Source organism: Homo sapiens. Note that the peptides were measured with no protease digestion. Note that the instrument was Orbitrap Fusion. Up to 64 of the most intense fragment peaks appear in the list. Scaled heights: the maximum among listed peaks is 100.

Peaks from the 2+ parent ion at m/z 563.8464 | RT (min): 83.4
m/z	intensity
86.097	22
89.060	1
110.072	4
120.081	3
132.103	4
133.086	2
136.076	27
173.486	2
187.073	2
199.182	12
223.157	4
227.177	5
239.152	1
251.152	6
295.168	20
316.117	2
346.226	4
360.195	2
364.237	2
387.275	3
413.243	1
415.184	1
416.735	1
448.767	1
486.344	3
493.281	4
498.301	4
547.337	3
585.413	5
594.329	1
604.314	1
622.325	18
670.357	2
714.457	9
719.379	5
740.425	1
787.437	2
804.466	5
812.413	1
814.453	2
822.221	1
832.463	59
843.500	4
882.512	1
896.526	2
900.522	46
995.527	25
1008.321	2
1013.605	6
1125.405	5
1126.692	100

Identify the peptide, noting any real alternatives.
LLGEEVVRVL - almost certain

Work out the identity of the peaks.
132.10 [y1] | 387.28 [y3] | 486.34 [y4] | 585.41 [y5] | 714.46 [y6] | 843.50 [y7] | 900.52 [y8] | 1013.61 [y9] | 227.18 [b2] | 413.24 [b4] | 740.43 [b7] | 896.53 [b8] | 448.77 [b8(2+)] | 498.30 [b9(2+)] | 882.51 [y8-H2O] | 199.18 [a2] | 1126.69 [p] | 316.12 [internal-GEE] | 415.18 [internal-GEEV] | 86.10 [L/I immonium]
Likely co-fragmented peptide: HLLEEPIYL, charge 2, m/z 563.81; its peaks: 251.15 [b2] | 295.17 [y2] | 364.24 [b3] | 493.28 [b4] | 622.33 [b5] | 719.38 [b6] | 832.46 [b7] | 995.53 [b8]